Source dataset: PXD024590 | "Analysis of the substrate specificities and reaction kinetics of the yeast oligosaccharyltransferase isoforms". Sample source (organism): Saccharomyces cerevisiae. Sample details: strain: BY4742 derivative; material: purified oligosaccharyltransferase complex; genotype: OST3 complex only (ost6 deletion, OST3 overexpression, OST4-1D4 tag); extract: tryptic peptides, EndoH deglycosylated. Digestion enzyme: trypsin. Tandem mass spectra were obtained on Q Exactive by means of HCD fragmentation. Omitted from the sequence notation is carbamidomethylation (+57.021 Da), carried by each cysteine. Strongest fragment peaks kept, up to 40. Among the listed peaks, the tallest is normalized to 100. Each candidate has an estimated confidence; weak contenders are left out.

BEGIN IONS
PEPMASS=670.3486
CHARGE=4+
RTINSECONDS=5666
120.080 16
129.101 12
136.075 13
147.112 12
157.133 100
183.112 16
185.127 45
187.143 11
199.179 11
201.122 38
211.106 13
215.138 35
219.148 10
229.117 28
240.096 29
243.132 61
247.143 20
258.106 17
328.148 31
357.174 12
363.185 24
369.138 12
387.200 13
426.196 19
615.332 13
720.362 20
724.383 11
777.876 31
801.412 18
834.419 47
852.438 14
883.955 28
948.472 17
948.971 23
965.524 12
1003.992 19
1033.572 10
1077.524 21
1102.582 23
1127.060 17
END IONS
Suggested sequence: ALIEVEQEVLDAEHHLQTFLSEK - high, 99%
Modifications: none
Elemental formula: C119H188N30O40
Theoretical neutral mass: 2677.3599 Da
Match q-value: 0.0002
Protein match: Inositol phosphosphingolipids phospholipase C (ISC1, P40015)
Location: 455-477
Residues the ladder does not order: A1-L2, I3-Q7, A12-H14, T18-L20, S21-E22
Peaks accounted for: y1+ 147.11; y3+ 363.19; y6+ 724.38; y7+ 852.44; y8+ 965.52; y9+ 1102.58; y12++ 720.36; y13++ 777.88; y14++ 834.42; y15++ 883.96; y16++ 948.47; b2+ 185.13; y1-H2O+ 129.10; y17-NH3++ 1003.99; a2+ 157.13; int LS-H2O 183.11; int LS 201.12; int EV-H2O 211.11; int IE-CO 215.14; int EV 229.12; int EQ-H2O 240.10; int IE 243.13; int EQ 258.11; int VEQ 357.17; F immonium 120.08; y16++ isotope 948.97